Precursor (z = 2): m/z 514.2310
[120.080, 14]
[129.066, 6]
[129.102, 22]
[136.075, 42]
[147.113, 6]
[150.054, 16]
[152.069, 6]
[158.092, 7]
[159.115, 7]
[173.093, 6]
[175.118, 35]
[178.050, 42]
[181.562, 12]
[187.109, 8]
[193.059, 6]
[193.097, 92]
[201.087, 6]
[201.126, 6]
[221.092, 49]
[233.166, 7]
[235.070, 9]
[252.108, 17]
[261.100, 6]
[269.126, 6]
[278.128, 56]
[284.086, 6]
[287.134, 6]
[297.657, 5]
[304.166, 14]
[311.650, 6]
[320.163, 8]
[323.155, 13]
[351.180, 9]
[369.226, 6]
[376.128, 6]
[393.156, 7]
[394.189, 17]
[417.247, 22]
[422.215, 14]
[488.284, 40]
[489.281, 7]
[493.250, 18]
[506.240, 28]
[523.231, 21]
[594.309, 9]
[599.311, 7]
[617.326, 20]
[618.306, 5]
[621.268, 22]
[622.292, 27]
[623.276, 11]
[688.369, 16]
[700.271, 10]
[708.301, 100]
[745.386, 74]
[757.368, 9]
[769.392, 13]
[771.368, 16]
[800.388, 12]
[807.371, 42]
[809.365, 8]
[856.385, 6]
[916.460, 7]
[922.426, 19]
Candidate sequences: {"GYVSDIDCR": "99%"}
Elemental formula: C42H66N12O16S
Theoretical neutral mass: 1026.4440 Da
Mass error: +3.3 ppm
Intensity explained: 44%
Bond coverage: 7 of 8
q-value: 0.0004
Taxon: Homo sapiens
Precursor neutral mass: 1026.447 Da
Marked peaks:
136.075: imm(Y)
158.092: y1-NH3
159.115: VS-CO internal
175.118: y1
187.109: VS internal
193.097: a2
221.092: b2
261.100: y2-NH3
278.128: y2
320.163: b3
376.128: y3-NH3
393.156: y3
506.240: y4
621.268: y5
708.301: y6
807.371: y7

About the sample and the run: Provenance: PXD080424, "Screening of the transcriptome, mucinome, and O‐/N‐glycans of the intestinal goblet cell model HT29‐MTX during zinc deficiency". Material from Homo sapiens was analysed. The peptides result from digestion with trypsin. Instrument and fragmentation method: Orbitrap Eclipse, HCD.